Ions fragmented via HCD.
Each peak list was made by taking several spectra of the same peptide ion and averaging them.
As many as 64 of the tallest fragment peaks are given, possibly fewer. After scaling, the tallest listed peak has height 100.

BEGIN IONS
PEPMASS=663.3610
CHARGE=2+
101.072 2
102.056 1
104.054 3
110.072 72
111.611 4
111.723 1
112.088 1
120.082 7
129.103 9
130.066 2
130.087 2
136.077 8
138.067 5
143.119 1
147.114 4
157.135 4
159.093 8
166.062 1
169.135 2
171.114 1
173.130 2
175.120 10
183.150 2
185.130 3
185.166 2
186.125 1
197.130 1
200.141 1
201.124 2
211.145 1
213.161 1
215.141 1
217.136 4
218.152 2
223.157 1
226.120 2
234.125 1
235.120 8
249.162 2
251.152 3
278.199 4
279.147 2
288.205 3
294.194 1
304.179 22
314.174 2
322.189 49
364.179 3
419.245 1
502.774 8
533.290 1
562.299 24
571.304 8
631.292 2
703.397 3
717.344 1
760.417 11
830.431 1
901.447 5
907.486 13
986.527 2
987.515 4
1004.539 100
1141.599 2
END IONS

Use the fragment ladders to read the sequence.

The precursor appears at m/z 663.3610 with charge 2+; its neutral mass is 1324.707 Da.

y series, C-terminal end first, starting from the mass of water plus a proton (19.018):
y1 175.120: +156.102 = R
y2 288.205: +113.085 = L/I
y4 533.290: +245.085 = a gap (could be M + N, in either order)
y6 703.397: +170.107 = a gap (could be A + V, or G + L/I, in either order)
y7 760.417: +57.020 = G
y9 1004.539: +244.122 = a gap (could be F + P, or L/I + M, in either order)
y10 1141.599: +137.060 = H
Gap between the last y ion and the whole peptide (MH+): 184.12 = a gap (could be A + L/I, in either order)

b ions in order from the N-terminus, measured from a proton (1.007):
b2 185.130: +184.123 = a gap (could be A + L/I, in either order)
b3 322.189: +137.059 = H
b4 419.245: +97.056 = P
b ion 907.486: +488.241 = residues not identified by this step
Spacing between the final b ion and MH+ minus water: 400.22 = residues not identified by this step

From b 419.245, y 760.417 and the neutral mass: 147.06 = F
From b 907.486, y 533.290 and the neutral mass: 114.05 = N
From b 907.486, y 288.205 and the neutral mass: 131.03 = M

These singly charged ions give only part of the sequence: (184.123 Da)HPFG(170.107 Da)NMLR. Read L as L or I.

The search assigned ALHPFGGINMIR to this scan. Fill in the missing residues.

The gap of 184.123 is AL, calculated 184.121.
The gap of 170.107 is GI, calculated 170.106.
Whole peptide: calculated 1324.707 Da, measured 1324.707.

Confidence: 99%
Annotation: 104.054 -> immonium M, 110.072 -> immonium H, 112.088 -> immonium R-NH3, 120.082 -> immonium F, 143.119 -> GI-CO internal, 157.135 -> a2, 171.114 -> GI internal, 175.120 -> y1, 185.130 -> b2, 223.157 -> LH-CO internal, 235.120 -> HP internal, 251.152 -> LH internal, 288.205 -> y2, 294.194 -> a3, 304.179 -> b3-H2O, 322.189 -> b3, 419.245 -> b4, 502.774 -> y9 2+, 533.290 -> y4, 571.304 -> y10 2+, 703.397 -> y6, 760.417 -> y7, 907.486 -> b9, 987.515 -> y9-NH3, 1004.539 -> y9, 1141.599 -> y10